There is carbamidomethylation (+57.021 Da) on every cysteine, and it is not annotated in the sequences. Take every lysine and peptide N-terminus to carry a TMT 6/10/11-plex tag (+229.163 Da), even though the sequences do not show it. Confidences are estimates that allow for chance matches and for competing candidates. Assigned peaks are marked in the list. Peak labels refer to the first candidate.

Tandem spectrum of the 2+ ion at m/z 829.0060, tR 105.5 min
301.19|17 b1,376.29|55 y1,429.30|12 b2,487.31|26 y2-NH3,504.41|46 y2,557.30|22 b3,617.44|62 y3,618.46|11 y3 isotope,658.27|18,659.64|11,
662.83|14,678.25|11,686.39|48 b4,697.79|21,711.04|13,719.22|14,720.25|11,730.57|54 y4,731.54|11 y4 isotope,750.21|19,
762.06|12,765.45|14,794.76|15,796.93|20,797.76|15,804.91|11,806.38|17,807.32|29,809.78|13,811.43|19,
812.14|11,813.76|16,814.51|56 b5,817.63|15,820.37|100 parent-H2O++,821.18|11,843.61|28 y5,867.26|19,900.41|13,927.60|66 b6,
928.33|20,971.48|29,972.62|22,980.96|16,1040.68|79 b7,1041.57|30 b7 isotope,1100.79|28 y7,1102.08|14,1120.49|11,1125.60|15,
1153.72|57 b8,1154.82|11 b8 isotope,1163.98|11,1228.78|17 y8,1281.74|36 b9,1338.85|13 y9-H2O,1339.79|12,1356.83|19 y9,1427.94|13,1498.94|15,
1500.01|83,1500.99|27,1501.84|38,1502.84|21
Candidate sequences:
  AQQEQLLLQK [almost certain, 99%]
Formula: C68[13C]8H131N17[15N]2O21
Theoretical neutral mass: 1655.9976 Da
Mass error: -0.1 ppm
Intensity explained: 55%
Cleavages seen: 9 of 9
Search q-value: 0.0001
From protein: PALM2-AKAP2 fusion protein (PALM2AKAP2, Q9Y2D5)
Species: Homo sapiens
Order taken from the database: none

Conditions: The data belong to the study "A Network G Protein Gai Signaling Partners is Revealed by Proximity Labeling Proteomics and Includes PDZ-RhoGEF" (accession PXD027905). The biological material was derived from Homo sapiens. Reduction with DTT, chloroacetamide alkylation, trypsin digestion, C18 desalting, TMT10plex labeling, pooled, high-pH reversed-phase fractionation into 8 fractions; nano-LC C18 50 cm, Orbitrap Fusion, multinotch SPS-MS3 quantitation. Protein digestion was performed with trypsin. Instrument = Orbitrap Fusion; fragmentation = CID. Fragments were measured at unit resolution, so match them within 0.5 m/z.